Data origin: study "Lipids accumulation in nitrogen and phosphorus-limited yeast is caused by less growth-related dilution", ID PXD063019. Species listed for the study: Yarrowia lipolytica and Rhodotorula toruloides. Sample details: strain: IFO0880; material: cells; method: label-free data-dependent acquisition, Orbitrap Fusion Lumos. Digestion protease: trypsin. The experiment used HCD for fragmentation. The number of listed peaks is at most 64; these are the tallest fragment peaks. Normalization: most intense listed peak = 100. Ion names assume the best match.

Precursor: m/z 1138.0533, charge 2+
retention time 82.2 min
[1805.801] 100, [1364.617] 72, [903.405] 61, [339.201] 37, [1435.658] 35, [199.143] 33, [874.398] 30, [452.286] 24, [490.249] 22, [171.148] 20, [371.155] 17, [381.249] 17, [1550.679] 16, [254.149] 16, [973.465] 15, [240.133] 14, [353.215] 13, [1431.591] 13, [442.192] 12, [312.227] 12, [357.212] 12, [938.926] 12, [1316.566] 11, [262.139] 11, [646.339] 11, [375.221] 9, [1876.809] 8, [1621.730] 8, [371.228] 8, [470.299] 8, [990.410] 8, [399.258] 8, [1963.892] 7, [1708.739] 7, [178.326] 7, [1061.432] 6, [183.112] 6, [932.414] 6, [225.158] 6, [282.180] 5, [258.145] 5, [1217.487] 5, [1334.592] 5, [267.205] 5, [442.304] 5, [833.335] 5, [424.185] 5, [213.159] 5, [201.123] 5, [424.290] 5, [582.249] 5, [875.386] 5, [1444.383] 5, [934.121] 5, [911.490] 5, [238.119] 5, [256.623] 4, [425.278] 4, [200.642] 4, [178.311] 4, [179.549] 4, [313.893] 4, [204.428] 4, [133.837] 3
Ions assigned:
a2+ 171.148
IS-H2O internal 183.112
b2+ 199.143
IS internal 201.123
VI internal 213.159
y2+ 262.139
b3+ 312.227
y3-H2O+ 357.212
PSAD internal 371.155
VISA internal 371.228
y3+ 375.221
b4-H2O+ 381.249
b4+ 399.258
PSADA internal 442.192
a5+ 442.304
b5-H2O+ 452.286
b5+ 470.299
y4+ 490.249
y6+ 646.339
y7+ 874.398
y16++ 903.405
b10+ 911.490
y17++ 938.926
y8+ 973.465
y11+ 1364.617
y12+ 1435.658
y13+ 1550.679
y14+ 1621.730
y15+ 1708.739
y16+ 1805.801
y17+ 1876.809
y18+ 1963.892
Rank 1: VVISAPSADAPMYVC(nem)GVN(deam)LDK
Posterior probability: 0.99
Mods: N-ethylmaleimide on C15 and deamidation on N18; Formula: C100H159N23O33S2; Calculated monoisotopic mass: 2274.0912 Da; Mass error: +0.4 ppm; Matched intensity: 73%; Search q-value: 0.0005; Measured neutral mass: 2274.092 Da